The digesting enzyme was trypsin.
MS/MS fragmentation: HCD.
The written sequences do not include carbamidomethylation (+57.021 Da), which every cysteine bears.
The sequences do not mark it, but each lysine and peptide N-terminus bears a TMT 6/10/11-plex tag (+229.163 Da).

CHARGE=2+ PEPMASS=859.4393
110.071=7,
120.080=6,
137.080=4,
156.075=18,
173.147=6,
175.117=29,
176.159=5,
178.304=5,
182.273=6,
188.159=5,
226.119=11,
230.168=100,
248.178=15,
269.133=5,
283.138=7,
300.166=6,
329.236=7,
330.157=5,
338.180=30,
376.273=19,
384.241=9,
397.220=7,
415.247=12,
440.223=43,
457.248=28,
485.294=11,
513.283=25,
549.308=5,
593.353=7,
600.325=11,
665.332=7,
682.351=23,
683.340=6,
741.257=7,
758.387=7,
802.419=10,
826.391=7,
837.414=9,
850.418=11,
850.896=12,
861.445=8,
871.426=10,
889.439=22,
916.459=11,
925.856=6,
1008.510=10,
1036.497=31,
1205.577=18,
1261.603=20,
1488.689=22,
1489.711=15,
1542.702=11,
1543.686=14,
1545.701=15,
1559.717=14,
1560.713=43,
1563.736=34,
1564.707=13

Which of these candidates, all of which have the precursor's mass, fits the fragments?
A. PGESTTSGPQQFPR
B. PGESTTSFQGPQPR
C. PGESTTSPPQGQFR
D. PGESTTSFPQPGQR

Option D.

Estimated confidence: almost certain, 99%
Assigned peaks: [(230.17, "tag ion"), (440.22, "y4-NH3"), (1036.50, "b8"), (175.12, "y1"), (457.25, "y4"), (513.28, "b3"), (682.35, "y6"), (889.44, "b7"), (1261.60, "b10"), (1205.58, "y11"), (850.42, "precursor-H2O^2+"), (916.46, "y8"), (600.33, "b4"), (485.29, "a3"), (1008.51, "a8"), (871.43, "b7-H2O"), (802.42, "b6"), (384.24, "b2"), (861.45, "a7"), (283.14, "internal QPG"), (665.33, "y6-NH3"), (683.34, "b5-H2O"), (120.08, "imm(F)")]